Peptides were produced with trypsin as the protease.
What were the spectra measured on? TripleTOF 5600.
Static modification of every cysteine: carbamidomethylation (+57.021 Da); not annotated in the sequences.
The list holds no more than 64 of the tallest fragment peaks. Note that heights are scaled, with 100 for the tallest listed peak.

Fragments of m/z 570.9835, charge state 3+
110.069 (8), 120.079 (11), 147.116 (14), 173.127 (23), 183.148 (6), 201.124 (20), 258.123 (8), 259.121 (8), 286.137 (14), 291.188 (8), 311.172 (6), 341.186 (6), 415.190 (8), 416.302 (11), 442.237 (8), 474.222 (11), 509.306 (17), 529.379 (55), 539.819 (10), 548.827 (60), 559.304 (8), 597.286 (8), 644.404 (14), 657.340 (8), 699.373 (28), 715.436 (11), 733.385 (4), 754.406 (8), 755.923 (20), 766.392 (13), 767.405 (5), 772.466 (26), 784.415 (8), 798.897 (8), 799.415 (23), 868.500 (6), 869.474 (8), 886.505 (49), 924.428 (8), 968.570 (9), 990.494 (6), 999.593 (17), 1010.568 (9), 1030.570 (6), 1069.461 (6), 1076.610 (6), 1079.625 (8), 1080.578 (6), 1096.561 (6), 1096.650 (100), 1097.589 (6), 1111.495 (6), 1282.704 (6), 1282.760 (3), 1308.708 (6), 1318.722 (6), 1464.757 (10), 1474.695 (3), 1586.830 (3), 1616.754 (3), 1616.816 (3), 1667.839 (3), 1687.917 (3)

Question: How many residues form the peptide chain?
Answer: The peptide has 16 residues.

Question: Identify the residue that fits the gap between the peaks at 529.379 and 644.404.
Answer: The observed gap, 115.025, agrees with the residue mass of aspartate (D), 115.027.

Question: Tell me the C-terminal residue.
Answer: K = lysine.

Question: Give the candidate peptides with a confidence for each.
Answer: LSLDGEPLNGADIRLK
Conf.: 0.99

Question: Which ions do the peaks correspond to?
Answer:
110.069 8 ?
120.079 11 ?
147.116 14 ?
173.127 23 a2
183.148 6 ?
201.124 20 b2
258.123 8 ?
259.121 8 ?
286.137 14 int LDG
291.188 8 ?
311.172 6 ?
341.186 6 ?
415.190 8 ?
416.302 11 y3
442.237 8 ?
474.222 11 ?
509.306 17 ?
529.379 55 y4
539.819 10 y10-H2O++
548.827 60 y10++
559.304 8 ?
597.286 8 b6-H2O
644.404 14 y5
657.340 8 ?
699.373 28 y13++
715.436 11 y6
733.385 4 ?
754.406 8 ?
755.923 20 y14++
766.392 13 ?
767.405 5 ?
772.466 26 y7
784.415 8 ?
798.897 8 ?
799.415 23 y15++
868.500 6 y8-H2O
869.474 8 y8-NH3
886.505 49 y8
924.428 8 ?
968.570 9 ?
990.494 6 ?
999.593 17 y9
1010.568 9 ?
1030.570 6 ?
1069.461 6 ?
1076.610 6 ?
1079.625 8 y10-NH3
1080.578 6 ?
1096.561 6 ?
1096.650 100 y10
1097.589 6 ?
1111.495 6 ?
1282.704 6 y12
1282.760 3 ?
1308.708 6 ?
1318.722 6 ?
1464.757 10 ?
1474.695 3 ?
1586.830 3 ?
1616.754 3 ?
1616.816 3 ?
1667.839 3 ?
1687.917 3 ?